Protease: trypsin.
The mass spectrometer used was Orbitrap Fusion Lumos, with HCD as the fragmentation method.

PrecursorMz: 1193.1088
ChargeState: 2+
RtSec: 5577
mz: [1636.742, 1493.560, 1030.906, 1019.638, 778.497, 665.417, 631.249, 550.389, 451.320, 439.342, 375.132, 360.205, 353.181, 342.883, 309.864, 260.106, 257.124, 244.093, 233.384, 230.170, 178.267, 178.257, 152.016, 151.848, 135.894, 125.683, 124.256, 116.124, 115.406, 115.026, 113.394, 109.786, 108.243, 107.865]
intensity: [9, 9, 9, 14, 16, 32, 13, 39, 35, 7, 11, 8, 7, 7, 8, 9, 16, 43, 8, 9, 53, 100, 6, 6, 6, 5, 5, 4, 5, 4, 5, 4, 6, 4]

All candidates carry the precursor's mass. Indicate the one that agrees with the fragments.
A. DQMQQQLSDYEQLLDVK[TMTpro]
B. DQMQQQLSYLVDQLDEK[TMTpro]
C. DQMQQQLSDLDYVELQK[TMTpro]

Selected: A, DQMQQQLSDYEQLLDVK[TMTpro]. Totals of matched b and y ions: 8 for A, 4 for B and 4 for C.

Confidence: 90%
Annotation:
- 244.093: b2
- 375.132: b3
- 451.320: y1
- 550.389: y2
- 631.249: b5
- 665.417: y3
- 778.497: y4
- 1019.638: y6